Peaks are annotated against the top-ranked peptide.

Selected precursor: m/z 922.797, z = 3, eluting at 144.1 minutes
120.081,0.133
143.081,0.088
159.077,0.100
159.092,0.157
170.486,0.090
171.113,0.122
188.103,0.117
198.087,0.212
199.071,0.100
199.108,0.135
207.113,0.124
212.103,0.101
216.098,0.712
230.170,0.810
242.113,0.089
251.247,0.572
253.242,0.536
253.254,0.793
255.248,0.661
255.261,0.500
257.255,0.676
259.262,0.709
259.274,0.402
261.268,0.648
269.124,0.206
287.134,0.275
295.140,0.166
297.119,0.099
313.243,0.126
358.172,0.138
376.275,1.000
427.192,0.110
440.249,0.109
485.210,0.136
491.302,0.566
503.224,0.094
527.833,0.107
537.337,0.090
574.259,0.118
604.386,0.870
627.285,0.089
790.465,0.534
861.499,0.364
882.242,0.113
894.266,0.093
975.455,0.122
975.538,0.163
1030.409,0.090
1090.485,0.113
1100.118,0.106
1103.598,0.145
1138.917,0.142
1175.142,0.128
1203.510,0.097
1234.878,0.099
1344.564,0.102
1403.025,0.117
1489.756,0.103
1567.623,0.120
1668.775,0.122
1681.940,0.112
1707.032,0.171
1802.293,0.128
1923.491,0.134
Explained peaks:
376.275  y1
491.302  y2
604.386  y3
790.465  y4
861.499  y5
975.538  y6
1103.598  y7
216.098  b2
287.134  b3
358.172  b4
198.087  b2-H2O
199.071  b2-NH3
269.124  b3-H2O
427.192  b5-H2O
574.259  b6-H2O
188.103  a2
440.249  int(PTLQ)
120.081  imm F
159.092  imm W
230.170  cleaved tag
Top hit: NTAASFSGAAC[Carbamidomethyl]TVNPTLQNAWLDK[TMT6plex]
Confidence: 90%
Molecular formula: C117[13C]4H189N32[15N]O39S | Intensity explained: 42% | Backbone bonds with an ion: 10 of 23 | Protein: Tetraspanin-18 (MGAL_10B049600, A0A8B6H2G9) | Precursor neutral mass: 2765.369 Da

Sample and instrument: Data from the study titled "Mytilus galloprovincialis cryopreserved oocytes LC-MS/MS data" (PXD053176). The sample under study is from Mytilus galloprovincialis. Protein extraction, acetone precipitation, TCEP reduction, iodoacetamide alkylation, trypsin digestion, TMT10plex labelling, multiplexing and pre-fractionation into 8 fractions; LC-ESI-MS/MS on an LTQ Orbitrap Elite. Sample details: material: oocytes; multiplexed conditions: seawater control, DMSO 1.5 M, ethylene glycol 1.5 M, each cryoprotectant with flash freezing or monitored slow freezing; fraction: 5. Proteins were subjected to digestion with trypsin. Analysis was carried out on LTQ Orbitrap Elite.